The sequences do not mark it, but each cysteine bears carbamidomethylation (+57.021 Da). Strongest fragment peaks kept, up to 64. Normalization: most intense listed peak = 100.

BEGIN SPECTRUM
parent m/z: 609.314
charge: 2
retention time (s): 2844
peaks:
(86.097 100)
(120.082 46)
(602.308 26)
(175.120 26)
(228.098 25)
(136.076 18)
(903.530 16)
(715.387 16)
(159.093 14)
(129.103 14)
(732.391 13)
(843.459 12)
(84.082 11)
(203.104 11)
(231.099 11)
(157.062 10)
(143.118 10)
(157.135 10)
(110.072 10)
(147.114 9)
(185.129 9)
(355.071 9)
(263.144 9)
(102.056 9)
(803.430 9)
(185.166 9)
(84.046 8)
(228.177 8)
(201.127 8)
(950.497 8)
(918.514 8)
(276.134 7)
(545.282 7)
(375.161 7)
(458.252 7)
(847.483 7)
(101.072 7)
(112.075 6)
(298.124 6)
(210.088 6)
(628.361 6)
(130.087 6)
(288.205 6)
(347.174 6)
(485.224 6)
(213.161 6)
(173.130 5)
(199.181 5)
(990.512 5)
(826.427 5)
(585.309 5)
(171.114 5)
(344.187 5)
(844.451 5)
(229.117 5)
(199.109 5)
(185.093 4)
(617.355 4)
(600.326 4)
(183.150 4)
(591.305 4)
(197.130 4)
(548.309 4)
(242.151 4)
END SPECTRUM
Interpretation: [+27.9949]-QAFQIGSPWR, probability 90%
Modified residues: formylation on the N-terminus | Theoretical neutral mass: 1216.5989 Da | Bond coverage: 8 of 9 | Order not fixed by the main ion series: P8-W9
Identified fragments: immonium L/I = 86.10 | immonium F = 120.08 | y5 = 602.31 | y1 = 175.12 | b2 = 228.10 | y6 = 715.39 | immonium W = 159.09 | y7 = 843.46 | b1 = 157.06 | int IG-CO = 143.12 | immonium Q-NH3 = 84.05 | int FQ = 276.13 | y4 = 545.28 | b3 = 375.16 | y3 = 458.25 | immonium Q = 101.07 | b2-H2O = 210.09 | a3 = 347.17 | y8 = 990.51 | y7-NH3 = 826.43 | int IG = 171.11 | int SP = 185.09 | int QI = 242.15

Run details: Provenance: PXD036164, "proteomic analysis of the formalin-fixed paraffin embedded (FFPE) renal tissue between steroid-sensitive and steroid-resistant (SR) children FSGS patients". The sample originates from Homo sapiens. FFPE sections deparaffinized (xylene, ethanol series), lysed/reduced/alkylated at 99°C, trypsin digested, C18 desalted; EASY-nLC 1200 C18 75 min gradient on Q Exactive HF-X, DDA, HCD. Conditions of this sample: material: kidney biopsy, formalin-fixed paraffin-embedded; clinical group: focal segmental glomerulosclerosis (children). Digestion enzyme: trypsin. Peptide fragmentation: HCD.